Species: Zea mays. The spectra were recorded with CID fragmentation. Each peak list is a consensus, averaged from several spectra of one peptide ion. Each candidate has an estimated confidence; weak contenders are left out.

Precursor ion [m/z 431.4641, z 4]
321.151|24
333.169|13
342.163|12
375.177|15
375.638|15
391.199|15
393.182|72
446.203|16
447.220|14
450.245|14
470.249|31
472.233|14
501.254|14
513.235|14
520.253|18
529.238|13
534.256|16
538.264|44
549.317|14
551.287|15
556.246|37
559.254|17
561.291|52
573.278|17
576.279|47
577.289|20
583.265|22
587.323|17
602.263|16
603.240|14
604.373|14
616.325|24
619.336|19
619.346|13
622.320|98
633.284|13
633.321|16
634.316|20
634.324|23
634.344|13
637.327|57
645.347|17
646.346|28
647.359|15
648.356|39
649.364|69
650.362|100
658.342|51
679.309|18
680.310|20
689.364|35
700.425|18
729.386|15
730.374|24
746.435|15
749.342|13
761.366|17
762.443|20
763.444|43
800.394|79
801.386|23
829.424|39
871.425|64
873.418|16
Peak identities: 375.177 -> b4-H2O+, 393.182 -> b4+, 520.253 -> y9++, 529.238 -> int YVEH, 538.264 -> y4+, 556.246 -> b5+, 619.336 -> y5-H2O+, 637.327 -> y5+, 800.394 -> y6+, 801.386 -> y6+ M+1, 871.425 -> y7+
Interpretation: HTPGYQAPAYVEHPR (prob. 0.99)
Monoisotopic mass: 1721.8274 Da; Explained intensity: 25%; Backbone bonds with an ion: 7 of 14